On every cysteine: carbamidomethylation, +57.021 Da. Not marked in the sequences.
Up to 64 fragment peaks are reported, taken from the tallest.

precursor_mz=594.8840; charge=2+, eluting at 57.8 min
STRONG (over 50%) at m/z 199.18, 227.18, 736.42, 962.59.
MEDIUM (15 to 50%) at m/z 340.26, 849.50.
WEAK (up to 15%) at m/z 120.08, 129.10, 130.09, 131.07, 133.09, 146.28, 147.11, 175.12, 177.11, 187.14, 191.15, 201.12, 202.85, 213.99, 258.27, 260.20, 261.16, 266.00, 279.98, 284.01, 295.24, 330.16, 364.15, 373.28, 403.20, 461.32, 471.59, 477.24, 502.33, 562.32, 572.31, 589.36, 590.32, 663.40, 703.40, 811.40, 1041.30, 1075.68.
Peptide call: ILLLFSELLK
Match confidence: 0.99
Molecular formula: C59H101N11O14
Explained intensity: 84%
Species: Homo sapiens
Measured neutral mass: 1187.753 Da
Stretches of unproven order: none
What each peak is: 120.08 -> imm F; 129.10 -> y1-H2O; 130.09 -> y1-NH3; 147.11 -> y1; 199.18 -> a2; 227.18 -> b2; 260.20 -> y2; 261.16 -> internal LF; 330.16 -> internal SEL; 340.26 -> b3; 364.15 -> internal FSE; 373.28 -> y3; 477.24 -> internal LFSE; 502.33 -> y4; 589.36 -> y5; 736.42 -> y6; 849.50 -> y7; 962.59 -> y8; 1075.68 -> y9

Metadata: Organism of origin: Homo sapiens. Fragmentation by HCD.